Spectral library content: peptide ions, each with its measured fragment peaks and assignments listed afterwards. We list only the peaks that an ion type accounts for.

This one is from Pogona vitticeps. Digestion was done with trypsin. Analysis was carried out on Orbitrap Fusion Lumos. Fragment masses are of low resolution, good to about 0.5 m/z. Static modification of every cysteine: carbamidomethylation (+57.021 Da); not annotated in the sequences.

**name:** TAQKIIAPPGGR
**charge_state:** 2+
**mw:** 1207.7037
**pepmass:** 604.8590
m/z | height | label
173.2 | 5 | b2
301.3 | 11 | b3
429.4 | 18 | b4
455.1 | 16 | y9++
483.5 | 60 | y5
484.6 | 4 | y5 isotope
519.0 | 18 | y10++
524.5 | 12 | b5-H2O
525.6 | 4 | b5-H2O isotope
542.5 | 50 | b5
554.5 | 54 | y6
655.5 | 26 | b6
667.5 | 100 | y7
709.5 | 7 | b7-NH3
726.5 | 46 | b7
763.6 | 16 | y8-NH3
780.5 | 87 | y8
908.6 | 28 | y9
1036.7 | 5 | y10
How sure: 99%